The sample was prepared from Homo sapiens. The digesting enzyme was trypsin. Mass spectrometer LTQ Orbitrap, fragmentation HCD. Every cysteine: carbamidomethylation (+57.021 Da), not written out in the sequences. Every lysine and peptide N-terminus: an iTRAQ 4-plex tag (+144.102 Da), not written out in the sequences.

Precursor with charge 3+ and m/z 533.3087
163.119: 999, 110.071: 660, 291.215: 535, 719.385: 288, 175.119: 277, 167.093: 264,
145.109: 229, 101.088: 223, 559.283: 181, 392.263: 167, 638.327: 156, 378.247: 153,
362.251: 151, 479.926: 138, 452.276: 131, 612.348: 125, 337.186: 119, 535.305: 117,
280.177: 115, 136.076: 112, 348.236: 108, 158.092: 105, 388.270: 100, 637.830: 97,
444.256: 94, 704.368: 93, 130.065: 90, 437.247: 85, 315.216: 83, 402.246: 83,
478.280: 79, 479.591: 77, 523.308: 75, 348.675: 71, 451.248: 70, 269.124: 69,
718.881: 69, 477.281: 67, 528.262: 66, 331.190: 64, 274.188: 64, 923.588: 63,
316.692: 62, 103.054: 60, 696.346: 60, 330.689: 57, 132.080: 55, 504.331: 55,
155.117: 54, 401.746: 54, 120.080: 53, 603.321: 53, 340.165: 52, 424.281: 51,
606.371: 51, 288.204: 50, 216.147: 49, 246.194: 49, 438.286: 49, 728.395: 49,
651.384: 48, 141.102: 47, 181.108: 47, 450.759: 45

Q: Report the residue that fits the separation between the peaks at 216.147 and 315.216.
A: Spacing 99.069 -> valine (V), residue mass 99.068.

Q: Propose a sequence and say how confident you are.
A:
#1 AVHAHVNLGYTK	0.99

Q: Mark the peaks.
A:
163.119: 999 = ?, 110.071: 660 = immonium H, 291.215: 535 = y1, 719.385: 288 = ?, 175.119: 277 = ?, 167.093: 264 = ?,
145.109: 229 = cleaved tag, 101.088: 223 = ?, 559.283: 181 = ?, 392.263: 167 = y2, 638.327: 156 = ?, 378.247: 153 = ?,
362.251: 151 = ?, 479.926: 138 = ?, 452.276: 131 = b3, 612.348: 125 = y4, 337.186: 119 = ?, 535.305: 117 = ?,
280.177: 115 = ?, 136.076: 112 = immonium Y, 348.236: 108 = ?, 158.092: 105 = ?, 388.270: 100 = ?, 637.830: 97 = ?,
444.256: 94 = ?, 704.368: 93 = ?, 130.065: 90 = ?, 437.247: 85 = b7²⁺, 315.216: 83 = b2, 402.246: 83 = ?,
478.280: 79 = ?, 479.591: 77 = ?, 523.308: 75 = b4, 348.675: 71 = ?, 451.248: 70 = ?, 269.124: 69 = ?,
718.881: 69 = ?, 477.281: 67 = ?, 528.262: 66 = ?, 331.190: 64 = ?, 274.188: 64 = y1-NH3, 923.588: 63 = ?,
316.692: 62 = ?, 103.054: 60 = ?, 696.346: 60 = ?, 330.689: 57 = b5²⁺, 132.080: 55 = ?, 504.331: 55 = ?,
155.117: 54 = ?, 401.746: 54 = ?, 120.080: 53 = ?, 603.321: 53 = ?, 340.165: 52 = ?, 424.281: 51 = a3,
606.371: 51 = ?, 288.204: 50 = ?, 216.147: 49 = b1, 246.194: 49 = ?, 438.286: 49 = ?, 728.395: 49 = ?,
651.384: 48 = ?, 141.102: 47 = ?, 181.108: 47 = ?, 450.759: 45 = ?

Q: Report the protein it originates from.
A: Protein NipSnap homolog 3A (NIPSNAP3A, Q9UFN0), residues 168 to 179.

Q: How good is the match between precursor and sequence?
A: Calculated m/z 533.3066 implies an error of +3.9 ppm.

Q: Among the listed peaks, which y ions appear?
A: y1, y2 and y4.

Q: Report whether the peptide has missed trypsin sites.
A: None present.